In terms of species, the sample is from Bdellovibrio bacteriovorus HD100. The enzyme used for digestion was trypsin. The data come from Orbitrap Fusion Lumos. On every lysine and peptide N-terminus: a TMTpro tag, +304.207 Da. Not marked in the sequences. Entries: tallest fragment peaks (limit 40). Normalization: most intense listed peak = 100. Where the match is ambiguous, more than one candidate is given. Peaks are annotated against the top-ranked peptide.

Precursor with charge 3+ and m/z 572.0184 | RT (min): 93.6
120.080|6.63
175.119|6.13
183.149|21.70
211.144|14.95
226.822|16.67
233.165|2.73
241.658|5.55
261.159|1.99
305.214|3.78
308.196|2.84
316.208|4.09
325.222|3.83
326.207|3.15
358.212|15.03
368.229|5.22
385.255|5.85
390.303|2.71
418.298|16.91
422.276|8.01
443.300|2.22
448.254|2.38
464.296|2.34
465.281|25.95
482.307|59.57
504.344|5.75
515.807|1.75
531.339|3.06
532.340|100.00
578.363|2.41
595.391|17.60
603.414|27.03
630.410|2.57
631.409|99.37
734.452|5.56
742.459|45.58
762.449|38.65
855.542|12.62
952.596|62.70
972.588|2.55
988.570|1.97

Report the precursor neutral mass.
1713.033 Da, which is the difference m/z − 1.00728 multiplied by 3.

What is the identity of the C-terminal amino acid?
Arginine, symbol R.

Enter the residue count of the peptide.
12 residues in total.

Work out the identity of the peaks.
120.080: Imm-F
175.119: y1
183.149: int PI-CO
211.144: int PI
233.165: int IF-CO
241.658: y4^2
261.159: int IF
305.214: tag ion
308.196: int LPP
358.212: int PIF
368.229: y3-NH3
385.255: y3
390.303: a1
418.298: b1
464.296: y4-H2O
465.281: y4-NH3
482.307: y4
504.344: a2
532.340: b2
578.363: y5-NH3
595.391: y5
603.414: a3
631.409: b3
734.452: a4
742.459: y6
762.449: b4
855.542: y7
952.596: y8
972.588: b6

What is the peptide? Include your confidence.
#1 LNVMPIFLPPLR, probability 99%

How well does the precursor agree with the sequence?
-0.1 ppm, based on a calculated m/z of 572.0185.

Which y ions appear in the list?
y1, y3, y4, y5, y6, y7 and y8.

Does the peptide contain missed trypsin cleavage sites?
No missed sites.